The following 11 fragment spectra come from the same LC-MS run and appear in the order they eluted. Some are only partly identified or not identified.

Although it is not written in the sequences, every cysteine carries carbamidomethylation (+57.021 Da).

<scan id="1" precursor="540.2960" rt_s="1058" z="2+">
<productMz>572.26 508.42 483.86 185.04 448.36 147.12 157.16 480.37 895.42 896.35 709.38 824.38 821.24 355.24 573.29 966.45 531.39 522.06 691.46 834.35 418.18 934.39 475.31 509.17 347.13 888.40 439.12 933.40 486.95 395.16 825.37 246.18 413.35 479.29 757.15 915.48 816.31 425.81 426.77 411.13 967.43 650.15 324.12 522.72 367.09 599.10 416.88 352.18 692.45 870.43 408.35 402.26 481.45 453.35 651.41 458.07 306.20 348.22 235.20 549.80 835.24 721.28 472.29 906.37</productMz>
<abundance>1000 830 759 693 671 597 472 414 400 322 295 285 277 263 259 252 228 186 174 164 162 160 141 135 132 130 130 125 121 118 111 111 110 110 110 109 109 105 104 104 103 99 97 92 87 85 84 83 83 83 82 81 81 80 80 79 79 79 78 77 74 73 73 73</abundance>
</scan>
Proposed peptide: LAADHPQTVK, probability 0.99
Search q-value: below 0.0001; Residues whose order the peaks leave open: none
Explained peaks: 147.12 y1; 157.16 a2; 185.04 b2; 246.18 y2; 347.13 y3; 355.24 y6 2+; 448.36 y8 2+; 475.31 y4; 483.86 y9 2+; 531.39 prec-H2O 2+; 572.26 y5; 573.29 y5 isotope; 709.38 y6; 816.31 b8-H2O; 824.38 y7; 825.37 y7 isotope; 834.35 b8; 835.24 b8 isotope; 895.42 y8; 915.48 b9-H2O; 933.40 b9; 966.45 y9; 967.43 y9 isotope

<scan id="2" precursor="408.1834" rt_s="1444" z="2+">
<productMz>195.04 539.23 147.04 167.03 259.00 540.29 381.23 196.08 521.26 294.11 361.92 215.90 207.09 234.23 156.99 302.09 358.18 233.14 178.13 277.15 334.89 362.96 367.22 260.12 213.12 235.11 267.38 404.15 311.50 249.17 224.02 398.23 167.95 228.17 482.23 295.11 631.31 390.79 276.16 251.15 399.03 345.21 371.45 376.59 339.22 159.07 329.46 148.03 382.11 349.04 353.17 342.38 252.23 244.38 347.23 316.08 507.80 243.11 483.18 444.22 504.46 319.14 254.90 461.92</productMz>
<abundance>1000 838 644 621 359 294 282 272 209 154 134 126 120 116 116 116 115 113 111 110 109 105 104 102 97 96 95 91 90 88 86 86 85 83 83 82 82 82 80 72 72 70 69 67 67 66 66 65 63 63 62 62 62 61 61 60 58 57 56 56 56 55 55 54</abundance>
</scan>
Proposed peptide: EM(+15.99)GTSFK, probability 0.90
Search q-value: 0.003; Residues whose order the peaks leave open: E1-M2
Explained peaks: 147.04 y1; 259.00 b2-H2O; 276.16 y2-H2O; 277.15 y2-NH3 or b2; 294.11 y2; 316.08 b3-H2O; 381.23 y3; 382.11 y3 isotope; 482.23 y4; 521.26 y5-H2O; 539.23 y5; 540.29 y5 isotope

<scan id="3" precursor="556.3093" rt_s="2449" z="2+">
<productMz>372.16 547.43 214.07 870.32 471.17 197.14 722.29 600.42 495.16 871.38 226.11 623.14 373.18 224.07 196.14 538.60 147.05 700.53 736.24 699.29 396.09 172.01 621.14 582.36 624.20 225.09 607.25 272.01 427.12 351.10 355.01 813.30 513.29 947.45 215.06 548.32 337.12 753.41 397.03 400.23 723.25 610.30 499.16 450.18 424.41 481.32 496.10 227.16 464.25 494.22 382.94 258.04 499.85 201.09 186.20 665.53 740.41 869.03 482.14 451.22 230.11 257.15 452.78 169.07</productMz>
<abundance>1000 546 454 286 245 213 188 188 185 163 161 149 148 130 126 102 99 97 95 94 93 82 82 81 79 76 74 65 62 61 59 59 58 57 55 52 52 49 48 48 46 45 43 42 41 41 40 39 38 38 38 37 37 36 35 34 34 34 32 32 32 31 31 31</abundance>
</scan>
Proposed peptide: QIGNVEVPQK, probability 0.99
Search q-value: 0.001; Residues whose order the peaks leave open: Q1-I2, P8-Q9
Explained peaks: 147.05 y1; 214.07 a2; 224.07 b2-H2O; 257.15 y2-H2O; 258.04 y2-NH3; 372.16 y3; 373.18 y3 isotope; 396.09 b4-NH3; 471.17 y4; 494.22 b5-H2O; 495.16 b5-NH3; 496.10 b5-NH3 isotope; 547.43 prec-H2O 2+; 600.42 y5; 623.14 b6-H2O; 699.29 y6; 722.29 b7-H2O; 740.41 b7; 813.30 y7; 870.32 y8; 871.38 y8 isotope; 947.45 b9-H2O

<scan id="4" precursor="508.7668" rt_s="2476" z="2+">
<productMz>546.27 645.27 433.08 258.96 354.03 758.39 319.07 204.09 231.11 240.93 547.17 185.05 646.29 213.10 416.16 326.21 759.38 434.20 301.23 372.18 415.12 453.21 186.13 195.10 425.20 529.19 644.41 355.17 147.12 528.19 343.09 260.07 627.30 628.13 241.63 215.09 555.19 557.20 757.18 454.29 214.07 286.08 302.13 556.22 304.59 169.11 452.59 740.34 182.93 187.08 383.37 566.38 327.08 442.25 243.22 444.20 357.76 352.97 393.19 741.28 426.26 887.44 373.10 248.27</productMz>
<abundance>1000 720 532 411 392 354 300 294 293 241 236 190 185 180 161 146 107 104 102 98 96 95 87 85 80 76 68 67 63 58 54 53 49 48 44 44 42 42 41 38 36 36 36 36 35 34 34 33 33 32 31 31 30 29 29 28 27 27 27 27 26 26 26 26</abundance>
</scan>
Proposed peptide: EEIVLNDGK, probability 0.99
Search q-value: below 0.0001; Residues whose order the peaks leave open: none
Explained peaks: 147.12 y1; 204.09 y2; 231.11 a2; 240.93 b2-H2O; 258.96 b2; 319.07 y3; 354.03 b3-H2O; 355.17 b3-H2O isotope; 372.18 b3; 373.10 b3 isotope; 415.12 y4-H2O; 416.16 y4-NH3; 433.08 y4; 434.20 y4 isotope; 444.20 y8 2+; 453.21 b4-H2O; 454.29 b4-H2O isotope; 528.19 y5-H2O; 529.19 y5-NH3; 546.27 y5; 547.17 y5 isotope; 627.30 y6-H2O; 645.27 y6; 646.29 y6 isotope; 740.34 y7-H2O; 758.39 y7; 759.38 y7 isotope; 887.44 y8

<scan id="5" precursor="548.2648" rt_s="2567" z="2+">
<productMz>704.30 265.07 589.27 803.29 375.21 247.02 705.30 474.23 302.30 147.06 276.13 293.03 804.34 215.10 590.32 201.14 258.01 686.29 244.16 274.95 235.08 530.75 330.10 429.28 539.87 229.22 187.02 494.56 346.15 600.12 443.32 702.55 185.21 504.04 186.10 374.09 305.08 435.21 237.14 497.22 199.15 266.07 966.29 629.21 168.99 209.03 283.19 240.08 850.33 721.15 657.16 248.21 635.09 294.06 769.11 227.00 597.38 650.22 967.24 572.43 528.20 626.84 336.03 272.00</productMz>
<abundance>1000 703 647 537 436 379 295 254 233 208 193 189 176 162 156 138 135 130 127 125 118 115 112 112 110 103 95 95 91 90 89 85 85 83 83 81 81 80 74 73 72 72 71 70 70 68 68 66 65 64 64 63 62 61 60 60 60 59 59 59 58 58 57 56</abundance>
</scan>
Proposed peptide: EYVDDVVEK, probability 0.99
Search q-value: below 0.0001; Residues whose order the peaks leave open: none
Explained peaks: 147.06 y1; 258.01 y2-H2O; 265.07 a2; 276.13 y2; 293.03 b2; 374.09 b3-H2O; 375.21 y3; 474.23 y4; 589.27 y5; 590.32 y5 isotope; 686.29 y6-H2O; 704.30 y6; 705.30 y6 isotope; 721.15 b6; 803.29 y7; 804.34 y7 isotope; 966.29 y8

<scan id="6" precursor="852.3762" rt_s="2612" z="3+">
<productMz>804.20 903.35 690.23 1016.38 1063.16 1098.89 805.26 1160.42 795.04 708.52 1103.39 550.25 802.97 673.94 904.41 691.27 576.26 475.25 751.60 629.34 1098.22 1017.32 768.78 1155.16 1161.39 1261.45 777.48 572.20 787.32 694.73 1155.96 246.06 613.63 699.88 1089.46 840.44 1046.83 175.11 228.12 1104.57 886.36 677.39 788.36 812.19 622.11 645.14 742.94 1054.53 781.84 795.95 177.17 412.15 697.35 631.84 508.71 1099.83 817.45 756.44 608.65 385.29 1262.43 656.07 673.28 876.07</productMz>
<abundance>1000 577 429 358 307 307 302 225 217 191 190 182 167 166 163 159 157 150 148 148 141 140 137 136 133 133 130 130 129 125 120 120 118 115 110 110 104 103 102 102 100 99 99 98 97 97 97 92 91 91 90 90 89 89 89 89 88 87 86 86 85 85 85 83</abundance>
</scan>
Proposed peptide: no reliable match

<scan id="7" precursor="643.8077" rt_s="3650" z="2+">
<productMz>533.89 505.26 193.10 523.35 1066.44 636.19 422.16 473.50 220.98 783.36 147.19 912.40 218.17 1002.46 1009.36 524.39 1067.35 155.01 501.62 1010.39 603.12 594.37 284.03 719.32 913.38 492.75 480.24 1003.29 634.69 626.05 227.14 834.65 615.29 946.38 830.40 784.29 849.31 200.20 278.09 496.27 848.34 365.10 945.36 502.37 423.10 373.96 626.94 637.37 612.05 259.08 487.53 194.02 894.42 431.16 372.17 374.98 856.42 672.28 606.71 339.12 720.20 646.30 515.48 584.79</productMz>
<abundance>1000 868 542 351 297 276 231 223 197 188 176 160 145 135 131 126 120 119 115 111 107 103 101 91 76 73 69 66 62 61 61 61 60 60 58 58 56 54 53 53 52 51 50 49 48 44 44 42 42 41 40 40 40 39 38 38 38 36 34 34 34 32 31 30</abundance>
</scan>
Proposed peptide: GYGPEM(+15.99)ITGFAK, probability 0.99
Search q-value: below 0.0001; Residues whose order the peaks leave open: none
Explained peaks: 147.19 y1; 193.10 a2; 200.20 y2-H2O; 218.17 y2; 220.98 b2; 278.09 b3; 365.10 y3; 422.16 y4; 423.10 y4 isotope; 505.26 y9 2+; 523.35 y5; 524.39 y5 isotope; 533.89 y10 2+; 615.29 y11 2+; 636.19 y6; 637.37 y6 isotope; 783.36 y7; 784.29 y7 isotope; 912.40 y8; 913.38 y8 isotope; 1009.36 y9; 1066.44 y10; 1067.35 y10 isotope

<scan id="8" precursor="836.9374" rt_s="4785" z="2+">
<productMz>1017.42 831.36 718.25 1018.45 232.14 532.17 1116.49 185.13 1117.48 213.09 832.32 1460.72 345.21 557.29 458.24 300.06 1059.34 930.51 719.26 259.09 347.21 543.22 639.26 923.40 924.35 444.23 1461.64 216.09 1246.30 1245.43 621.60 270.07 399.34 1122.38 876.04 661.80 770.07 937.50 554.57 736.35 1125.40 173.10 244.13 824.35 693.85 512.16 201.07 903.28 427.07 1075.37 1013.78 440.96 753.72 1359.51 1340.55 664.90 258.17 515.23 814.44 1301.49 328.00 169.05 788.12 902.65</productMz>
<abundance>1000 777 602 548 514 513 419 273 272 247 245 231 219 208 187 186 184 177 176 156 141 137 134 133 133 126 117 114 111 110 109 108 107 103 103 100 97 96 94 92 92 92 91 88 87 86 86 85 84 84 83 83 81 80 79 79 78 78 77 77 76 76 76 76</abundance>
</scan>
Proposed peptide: LVTNEVSVIWGQDGR, probability 0.99
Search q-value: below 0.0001; Residues whose order the peaks leave open: L1-V2, G11-Q12, G14-R15
Explained peaks: 185.13 a2; 213.09 b2; 232.14 y2; 347.21 y3; 458.24 y4-NH3; 515.23 y5-NH3; 532.17 y5; 557.29 b5; 639.26 b6-NH3; 718.25 y6; 719.26 y6 isotope; 824.35 b8-H2O; 831.36 y7; 832.32 y7 isotope; 930.51 y8; 937.50 b9-H2O; 1017.42 y9; 1018.45 y9 isotope; 1116.49 y10; 1117.48 y10 isotope; 1245.43 y11; 1359.51 y12; 1460.72 y13; 1461.64 y13 isotope

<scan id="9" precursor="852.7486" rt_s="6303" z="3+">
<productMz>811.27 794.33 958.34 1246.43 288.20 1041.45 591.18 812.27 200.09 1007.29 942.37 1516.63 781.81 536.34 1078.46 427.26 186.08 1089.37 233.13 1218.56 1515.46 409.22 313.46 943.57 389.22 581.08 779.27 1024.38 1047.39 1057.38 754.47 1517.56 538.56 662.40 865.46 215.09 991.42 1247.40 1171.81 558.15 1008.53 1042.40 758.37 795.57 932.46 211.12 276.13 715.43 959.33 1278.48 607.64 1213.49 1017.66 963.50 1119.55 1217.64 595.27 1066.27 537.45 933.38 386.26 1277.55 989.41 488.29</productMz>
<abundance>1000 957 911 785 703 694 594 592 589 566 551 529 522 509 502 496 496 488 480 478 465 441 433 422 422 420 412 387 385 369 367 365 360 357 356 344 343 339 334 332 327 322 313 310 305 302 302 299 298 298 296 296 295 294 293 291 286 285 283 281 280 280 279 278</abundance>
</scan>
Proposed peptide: QGGAQAINAMVPLSEMFGYSTDLR, probability 0.90
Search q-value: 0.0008; Residues whose order the peaks leave open: Q1-G2, G3-M10, P12-S14, F17-Y19, S20-D22, L23-R24
Explained peaks: 186.08 b2; 215.09 a3; 288.20 y2; 591.18 y5; 758.37 y13 2+; 811.27 y7 or b9; 942.37 b10; 943.57 b10 isotope; 958.34 y8; 959.33 y8 isotope; 1024.38 b11-NH3; 1041.45 b11; 1042.40 b11 isotope; 1089.37 y9; 1218.56 y10; 1515.46 y13; 1516.63 y13 isotope

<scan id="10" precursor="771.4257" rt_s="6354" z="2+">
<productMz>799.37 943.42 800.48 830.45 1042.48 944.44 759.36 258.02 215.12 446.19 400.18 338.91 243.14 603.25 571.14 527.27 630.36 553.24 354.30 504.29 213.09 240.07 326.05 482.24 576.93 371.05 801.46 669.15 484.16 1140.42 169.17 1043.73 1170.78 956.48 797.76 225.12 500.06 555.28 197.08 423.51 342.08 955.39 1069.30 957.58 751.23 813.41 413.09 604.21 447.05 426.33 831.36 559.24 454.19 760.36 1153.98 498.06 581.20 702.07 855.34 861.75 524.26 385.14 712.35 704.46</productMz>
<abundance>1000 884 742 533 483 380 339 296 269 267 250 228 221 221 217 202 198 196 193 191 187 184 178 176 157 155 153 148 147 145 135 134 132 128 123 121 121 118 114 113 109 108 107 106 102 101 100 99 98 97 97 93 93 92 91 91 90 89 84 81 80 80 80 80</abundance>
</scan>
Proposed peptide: ELEQVLAEALGLEK, probability 0.99
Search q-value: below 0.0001; Residues whose order the peaks leave open: E1-L2, E3-Q4, G11-K14
Explained peaks: 215.12 a2; 225.12 b2-H2O; 243.14 b2; 446.19 y4; 447.05 y4 isotope; 482.24 b4-H2O; 500.06 b4; 559.24 y5; 581.20 b5-H2O; 630.36 y6; 712.35 b6; 759.36 y7; 760.36 y7 isotope; 813.41 y8-NH3; 830.45 y8; 831.36 y8 isotope; 943.42 y9; 944.44 y9 isotope; 1042.48 y10

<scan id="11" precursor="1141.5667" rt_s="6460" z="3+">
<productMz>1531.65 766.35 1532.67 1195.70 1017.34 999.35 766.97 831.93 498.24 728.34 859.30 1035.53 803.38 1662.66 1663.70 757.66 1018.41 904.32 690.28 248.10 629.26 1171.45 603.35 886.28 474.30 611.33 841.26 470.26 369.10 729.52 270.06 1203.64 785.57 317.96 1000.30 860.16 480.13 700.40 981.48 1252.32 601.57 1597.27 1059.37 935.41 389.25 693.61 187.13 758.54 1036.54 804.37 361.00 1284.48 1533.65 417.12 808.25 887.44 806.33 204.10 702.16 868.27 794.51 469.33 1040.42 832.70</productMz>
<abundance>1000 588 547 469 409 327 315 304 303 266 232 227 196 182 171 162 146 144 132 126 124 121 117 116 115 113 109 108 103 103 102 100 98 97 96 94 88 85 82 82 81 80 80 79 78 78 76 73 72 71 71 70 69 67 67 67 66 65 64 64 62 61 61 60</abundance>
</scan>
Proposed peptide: TTDVTGDITLPDGVEM(+15.99)VMPGDNITMTVELITK, probability 0.85; else TTDVTGDITLPDGVEMVM(+15.99)PGDNITMTVELITK, probability 0.05
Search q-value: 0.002; Residues whose order the peaks leave open: T1-D3, T5-D7, I8-T9, P11-V17, P19-I23, T24-V27, T31-K32
Explained peaks, taking the likeliest candidate: 248.10 y2; 317.96 b3; 389.25 a4; 417.12 b4; 474.30 y4; 603.35 y5; 690.28 b7; 766.35 y14 2+; 803.38 y7 or b8; 886.28 b9-H2O; 887.44 b9-H2O isotope; 904.32 b9; 1017.34 b10; 1018.41 b10 isotope; 1035.53 y9; 1036.54 y9 isotope; 1203.64 y22 2+; 1531.65 y14 or b29 2+; 1662.66 y15; 1663.70 y15 isotope

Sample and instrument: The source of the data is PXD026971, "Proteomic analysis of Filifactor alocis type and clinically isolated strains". Organism of origin: Filifactor alocis. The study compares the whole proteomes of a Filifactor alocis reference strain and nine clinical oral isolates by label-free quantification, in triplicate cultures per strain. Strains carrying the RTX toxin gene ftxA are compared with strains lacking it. Experimental condition: material: cells; medium: fastidious anaerobe agar; time: 3 days; extract: tryptic digest (PreOmics iST). For digestion, trypsin was used. The fragmentation method was HCD, and the measurements were made on Orbitrap Fusion. The fragment scans are low resolution (about ±0.5 m/z).